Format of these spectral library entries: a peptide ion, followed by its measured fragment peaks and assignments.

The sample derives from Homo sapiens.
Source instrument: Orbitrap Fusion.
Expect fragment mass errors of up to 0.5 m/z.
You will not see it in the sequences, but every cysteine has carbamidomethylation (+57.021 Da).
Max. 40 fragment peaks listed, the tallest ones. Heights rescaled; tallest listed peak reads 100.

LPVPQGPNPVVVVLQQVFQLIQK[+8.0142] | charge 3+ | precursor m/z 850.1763
(185.11,21.4) (199.10,22.6) [y_3++] (227.14,21.9) (242.15,20.8) (247.10,20.3) (260.15,49.0) (266.17,15.0) [y_2-NH3] (283.15,15.8) [y_2]
(396.24,14.5) [y_3] (450.80,27.0) [b_9++] (486.48,50.2) (500.23,30.0) [b_10++] (500.86,28.4) (509.39,13.9) [y_4] (531.44,23.8) (549.87,41.9) [b_11++]
(550.55,22.9) (599.45,33.7) [b_12++] (649.43,16.7) (672.37,14.1) [b_7-NH3] (784.44,24.9) [y_6] (803.46,52.9) [b_8] (804.38,27.9) [b_8 isotope] (835.45,29.0)
(836.45,15.1) (883.54,21.2) [y_7] (964.49,17.1) (999.47,28.8) [b_10] (1000.45,17.3) [b_10 isotope] (1011.55,15.4) [y_8] (1061.53,100.0) (1062.53,67.3)
(1063.53,28.9) (1098.58,41.6) [b_11] (1099.53,29.9) [b_11 isotope] (1122.55,14.8) [y_9-NH3] (1197.63,28.0) [b_12 or b_22++] (1198.61,18.3) (1296.72,14.7) [b_13] (1297.71,14.9) [b_13 isotope]
Estimated probability: 0.98

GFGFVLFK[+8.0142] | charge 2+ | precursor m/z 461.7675
(120.10,93.3) [imm F] (121.10,5.7) (137.11,14.8) [y_1-H2O] (155.05,12.7) [y_1] (177.11,100.0) [a_2] (178.01,8.8) (185.14,2.5) (205.09,25.3) [b_2]
(206.09,2.5) (213.10,3.9) (219.09,1.7) (233.16,3.7) (247.12,2.8) (259.12,5.5) (261.11,1.8) (262.07,3.9) [b_3]
(284.17,4.0) [y_2-H2O] (301.15,1.9) (302.15,28.2) [y_2] (303.28,3.5) (304.11,35.2) (305.10,4.9) (307.11,2.1) (326.14,1.6)
(352.13,2.2) (360.13,2.2) (389.25,2.6) (406.16,2.5) (415.22,14.9) [y_3] (416.24,2.0) [y_3 isotope] (417.22,7.4) (418.14,2.0)
(451.14,2.1) (490.24,1.7) [b_5-H2O] (514.34,7.2) [y_4] (536.26,2.1) (603.39,1.7) [b_6-H2O] (661.37,3.1) [y_5] (718.41,23.4) [y_6] (719.43,8.4) [y_6 isotope]
Estimated probability: 0.99

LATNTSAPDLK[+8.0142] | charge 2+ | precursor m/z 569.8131
(110.08,11.9) (129.15,48.7) (136.10,13.6) (137.11,34.2) [y_1-H2O] (155.03,31.4) [y_1] (157.05,66.9) [a_2] (171.07,12.7) (172.12,13.1)
(173.08,13.0) (175.04,18.5) (185.06,63.2) [b_2] (213.12,26.8) (216.09,26.5) (217.11,23.3) (240.10,14.6) (268.18,75.0) [y_2]
(269.01,11.8) (326.15,18.0) (462.32,12.5) [y_4-H2O] (469.11,13.6) (480.25,100.0) [y_4] (481.32,20.2) [y_4 isotope] (551.25,26.1) [y_5] (638.33,37.6) [y_6]
(680.25,15.6) (739.36,39.3) [y_7] (740.41,16.1) [y_7 isotope] (750.31,12.0) (751.30,25.1) (836.33,13.7) [y_8-NH3] (853.39,22.0) [y_8 or b_9-H2O] (854.44,14.6)
(879.43,13.2) (880.43,32.6) (881.33,16.9) (954.44,31.7) [y_9] (1008.54,15.8) [y_10-NH3] (1009.45,58.2) (1010.45,17.6) (1025.46,13.5) [y_10]
Estimated probability: 0.99

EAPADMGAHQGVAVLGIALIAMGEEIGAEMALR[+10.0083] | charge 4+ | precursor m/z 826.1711
(173.04,19.5) [a_2] (185.12,28.1) [y_1] (201.05,16.3) [b_2] (284.10,24.4) (298.22,17.6) [y_2] (369.28,22.1) [y_3] (497.22,27.5) (500.29,27.0) [y_4]
(518.43,23.1) (618.40,15.0) [b_13++] (629.47,18.1) [y_5] (652.96,48.2) (653.99,19.6) (659.32,15.0) (700.40,25.3) [y_6] (744.14,18.7) [b_16-H2O++]
(745.12,52.1) (753.13,50.5) [b_16++] (754.10,14.1) (757.38,100.0) [y_7] (758.38,40.6) [y_7 isotope] (801.66,22.7) (809.58,20.2) [b_17++] (845.17,34.4) [b_18++]
(846.12,22.2) (870.47,30.2) [y_8] (871.44,19.4) [y_8 isotope] (999.46,18.8) [y_9] (1000.46,18.9) (1128.49,17.7) [y_10] (1129.47,17.5) (1185.55,60.5) [y_11]
(1186.53,59.8) (1187.61,21.3) (1217.51,16.3) [b_13-H2O] (1218.51,14.9) (1316.58,36.4) [y_12] (1317.53,24.5) [y_12 isotope] (1387.60,29.5) [y_13] (1388.57,19.8) [y_13 isotope]
Estimated probability: 0.99